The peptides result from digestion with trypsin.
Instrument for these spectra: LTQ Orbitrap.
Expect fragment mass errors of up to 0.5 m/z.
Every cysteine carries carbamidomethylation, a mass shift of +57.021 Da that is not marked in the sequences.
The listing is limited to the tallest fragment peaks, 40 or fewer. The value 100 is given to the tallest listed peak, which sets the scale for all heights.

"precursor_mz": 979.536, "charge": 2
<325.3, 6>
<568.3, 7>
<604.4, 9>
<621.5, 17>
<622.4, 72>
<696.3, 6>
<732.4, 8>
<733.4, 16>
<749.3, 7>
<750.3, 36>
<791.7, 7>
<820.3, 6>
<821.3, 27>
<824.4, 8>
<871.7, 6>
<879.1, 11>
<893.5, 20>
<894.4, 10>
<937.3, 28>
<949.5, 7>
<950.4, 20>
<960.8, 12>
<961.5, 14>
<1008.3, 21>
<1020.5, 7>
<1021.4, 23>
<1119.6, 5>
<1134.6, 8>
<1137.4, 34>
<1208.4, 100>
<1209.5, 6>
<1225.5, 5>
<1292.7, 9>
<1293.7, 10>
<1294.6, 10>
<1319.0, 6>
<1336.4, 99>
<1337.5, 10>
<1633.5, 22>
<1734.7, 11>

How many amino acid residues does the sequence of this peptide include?
Its length is 19 residues.

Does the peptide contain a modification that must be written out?
Yes, it is modified: a heavy SILAC label on K19.

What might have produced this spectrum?
ALQAAIQQLAEAQPEATAK[+6.0201]
Reliability: 0.99
Close rivals: nothing close

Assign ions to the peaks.
y3 +TAK[+6.0201] 325.3, y6 +PEA 622.4, y7 +Q 750.3, y8 +A 821.3, y9 +E 950.4, y10 +A 1021.4, y11 +L 1134.6, b6 568.3, b7 +Q 696.3, b8 +Q 824.4, b9 +L 937.3, b10 +A 1008.3, b11 +E 1137.4, b12 +A 1208.4, b13 +Q 1336.4, b16 +PEA 1633.5, b17 +T 1734.7, y7-H2O 732.4, b11-H2O 1119.6, b12 isotope 1209.5, b13 isotope 1337.5